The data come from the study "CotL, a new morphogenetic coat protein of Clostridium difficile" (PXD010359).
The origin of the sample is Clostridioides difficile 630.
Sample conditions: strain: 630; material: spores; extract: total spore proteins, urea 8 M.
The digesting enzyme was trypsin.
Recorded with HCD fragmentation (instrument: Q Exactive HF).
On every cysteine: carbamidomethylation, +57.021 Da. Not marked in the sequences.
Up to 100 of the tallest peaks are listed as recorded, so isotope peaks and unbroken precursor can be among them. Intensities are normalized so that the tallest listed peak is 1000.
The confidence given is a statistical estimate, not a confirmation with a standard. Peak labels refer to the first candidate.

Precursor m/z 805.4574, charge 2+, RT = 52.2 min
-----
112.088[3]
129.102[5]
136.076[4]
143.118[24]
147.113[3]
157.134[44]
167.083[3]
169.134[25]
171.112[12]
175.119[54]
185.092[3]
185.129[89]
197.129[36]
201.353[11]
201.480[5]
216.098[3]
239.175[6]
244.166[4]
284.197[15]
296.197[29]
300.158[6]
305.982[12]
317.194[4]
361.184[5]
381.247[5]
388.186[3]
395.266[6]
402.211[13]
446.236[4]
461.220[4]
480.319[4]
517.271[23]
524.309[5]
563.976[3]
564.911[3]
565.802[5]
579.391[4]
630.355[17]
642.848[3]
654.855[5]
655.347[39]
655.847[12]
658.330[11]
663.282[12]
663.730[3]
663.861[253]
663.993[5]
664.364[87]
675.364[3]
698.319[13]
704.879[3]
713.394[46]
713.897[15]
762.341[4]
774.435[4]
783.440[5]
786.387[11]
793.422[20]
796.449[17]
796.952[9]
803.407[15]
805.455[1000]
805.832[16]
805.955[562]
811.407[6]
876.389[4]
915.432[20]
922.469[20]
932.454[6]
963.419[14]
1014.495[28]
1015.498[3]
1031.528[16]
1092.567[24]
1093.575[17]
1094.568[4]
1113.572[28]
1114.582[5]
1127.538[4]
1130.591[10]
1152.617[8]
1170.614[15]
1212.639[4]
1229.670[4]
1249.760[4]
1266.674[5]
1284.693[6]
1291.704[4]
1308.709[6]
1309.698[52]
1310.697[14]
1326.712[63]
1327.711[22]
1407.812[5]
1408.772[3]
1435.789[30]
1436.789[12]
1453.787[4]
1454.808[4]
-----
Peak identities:
| m/z | ion |
|---|---|
| 175.12 | y(1) |
| 361.18 | y(3) |
| 803.41 | y(7) |
| 402.21 | y(7)++ |
| 932.45 | y(8) |
| 1031.53 | y(9) |
| 1130.59 | y(10) |
| 565.80 | y(10)++ |
| 1229.67 | y(11) |
| 1326.71 | y(12) |
| 663.86 | y(12)++ |
| 713.39 | y(13)++ |
| 185.13 | b(2) |
| 284.20 | b(3) |
| 381.25 | b(4) |
| 480.32 | b(5) |
| 579.39 | b(6) |
| 1435.79 | b(14) |
| 658.33 | y(6)-NH3 |
| 786.39 | y(7)-NH3 |
| 915.43 | y(8)-NH3 |
| 1014.50 | y(9)-NH3 |
| 1113.57 | y(10)-NH3 |
| 1212.64 | y(11)-NH3 |
| 1308.71 | y(12)-H2O |
| 1309.70 | y(12)-NH3 |
| 654.86 | y(12)-H2O++ |
| 655.35 | y(12)-NH3++ |
| 1408.77 | y(13)-NH3 |
| 704.88 | y(13)-NH3++ |
| 157.13 | a(2) |
| 796.45 | p-H2O++ |
| 805.46 | p++ |
| 169.13 | VP-CO internal |
| 197.13 | VP internal |
| 296.20 | VPV internal |
| 395.27 | VPVV internal |
| 524.31 | PVVVE internal |
| 112.09 | Imm-R-NH3 |
| 655.85 | y(12)-NH3++ iso1 |
| 664.36 | y(12)++ iso1 |
| 713.90 | y(13)++ iso1 |
| 796.95 | p-H2O++ iso1 |
| 805.96 | p++ iso1 |
| 1015.50 | y(9)-NH3 iso1 |
| 1114.58 | y(10)-NH3 iso1 |
| 1310.70 | y(12)-NH3 iso1 |
| 1327.71 | y(12) iso1 |
| 1436.79 | b(14) iso1 |
Best candidate: ALVPVVVEQTGRGER
P(correct): 99%
Modifications: none
Molecular formula: C69H120N22O22
Theoretical neutral mass: 1608.8948 Da
Mass error: +3.4 ppm
Backbone bonds with an ion: 9 of 14
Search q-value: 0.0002
Protein: ATP-dependent Clp protease proteolytic subunit (clpP1, Q180F0)
Protein's organism: Clostridioides difficile
Observed mass: 1608.900 Da